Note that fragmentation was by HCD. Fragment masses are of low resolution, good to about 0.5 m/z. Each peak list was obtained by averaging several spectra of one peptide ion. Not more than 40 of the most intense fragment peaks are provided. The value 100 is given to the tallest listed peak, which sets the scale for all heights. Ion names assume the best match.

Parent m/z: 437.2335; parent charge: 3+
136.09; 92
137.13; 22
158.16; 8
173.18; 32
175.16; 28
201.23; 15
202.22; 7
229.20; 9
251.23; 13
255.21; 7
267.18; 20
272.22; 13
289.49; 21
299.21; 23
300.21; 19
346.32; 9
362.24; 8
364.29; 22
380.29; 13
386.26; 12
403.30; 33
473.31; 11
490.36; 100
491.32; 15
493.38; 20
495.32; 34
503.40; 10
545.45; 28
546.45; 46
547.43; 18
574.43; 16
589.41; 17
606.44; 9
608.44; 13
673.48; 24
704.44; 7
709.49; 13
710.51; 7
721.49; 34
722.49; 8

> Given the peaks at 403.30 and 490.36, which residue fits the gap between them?
The interval measures 87.06 and matches serine (S), residue mass 87.03.

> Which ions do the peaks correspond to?
mz,ion
175.16,y1
403.30,y3
490.36,y4
589.41,y5
704.44,y6
362.24,y9^3+
364.29,b3
493.38,b4
606.44,b5
721.49,b6
158.16,y1-17
272.22,y2-17
386.26,y3-17
473.31,y4-17
346.32,b3-18
491.32,y4 isotope
722.49,b6 isotope

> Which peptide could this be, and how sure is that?
LLHELDVSNNR
Posterior probability: 0.99
Runners-up: -

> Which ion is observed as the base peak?
The signal at m/z 490.36 is annotated y4: the last 4 residues (SNNR), charge 1+.

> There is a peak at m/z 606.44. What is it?
At m/z 606.44 the ion is b5, which denotes the first 5 residues (LLHEL), charge 1+.

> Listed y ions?
y1, y3, y4, y5, y6 and y9.